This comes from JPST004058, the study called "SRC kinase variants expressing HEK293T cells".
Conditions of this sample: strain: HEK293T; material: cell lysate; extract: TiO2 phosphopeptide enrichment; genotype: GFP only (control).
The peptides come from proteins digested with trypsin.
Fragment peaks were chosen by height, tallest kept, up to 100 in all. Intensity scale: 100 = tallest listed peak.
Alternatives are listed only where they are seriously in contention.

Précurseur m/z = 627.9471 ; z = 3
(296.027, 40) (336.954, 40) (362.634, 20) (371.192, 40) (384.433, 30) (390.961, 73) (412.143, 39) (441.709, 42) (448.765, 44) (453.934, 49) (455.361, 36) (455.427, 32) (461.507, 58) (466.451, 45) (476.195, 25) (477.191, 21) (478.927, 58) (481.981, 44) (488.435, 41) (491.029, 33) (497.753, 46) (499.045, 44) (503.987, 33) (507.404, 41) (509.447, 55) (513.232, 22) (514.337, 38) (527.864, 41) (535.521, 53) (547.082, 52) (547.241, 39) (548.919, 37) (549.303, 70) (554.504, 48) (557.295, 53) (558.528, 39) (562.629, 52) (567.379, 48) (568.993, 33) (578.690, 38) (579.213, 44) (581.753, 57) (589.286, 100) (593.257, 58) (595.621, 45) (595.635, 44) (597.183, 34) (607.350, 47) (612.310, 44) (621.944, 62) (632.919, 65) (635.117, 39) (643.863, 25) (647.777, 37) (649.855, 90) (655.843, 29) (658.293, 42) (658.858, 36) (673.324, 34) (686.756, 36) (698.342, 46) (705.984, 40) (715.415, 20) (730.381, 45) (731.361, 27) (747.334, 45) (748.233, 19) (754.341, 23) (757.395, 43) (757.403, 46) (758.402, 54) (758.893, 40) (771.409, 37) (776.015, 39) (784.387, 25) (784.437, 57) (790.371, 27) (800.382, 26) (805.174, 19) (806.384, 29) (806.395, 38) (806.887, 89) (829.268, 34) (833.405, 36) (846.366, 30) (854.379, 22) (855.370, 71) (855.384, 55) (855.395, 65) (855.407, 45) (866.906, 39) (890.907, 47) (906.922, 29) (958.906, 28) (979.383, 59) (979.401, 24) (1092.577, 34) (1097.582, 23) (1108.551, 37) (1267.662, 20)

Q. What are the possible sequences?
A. TASESISNLS(ph)EAGS(ph)IKK
Probability correct: 0.98

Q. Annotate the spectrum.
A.
476.195	b5
497.753	y9-H3PO4 2+
514.337	y5-H3PO4
589.286	b6
612.310	y5
621.944	p-H2O 3+
658.293	b7-H2O
698.342	y13-H3PO4 2+
747.334	y13 2+
790.371	b8
806.384	y15-H3PO4 2+
846.366	y15-H2O 2+
855.370	y15 2+
890.907	y16 2+
979.383	y8
1108.551	y10-H3PO4

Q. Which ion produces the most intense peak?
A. The peak at m/z 589.286 comes from b6, that is, the first 6 residues (TASESI), charge 1+.

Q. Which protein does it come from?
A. CAP-Gly domain-containing linker protein 1 (CLIP1, P30622), residues 191 to 207.

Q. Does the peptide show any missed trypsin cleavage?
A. Missed cleavages: 1; C-terminal to K16.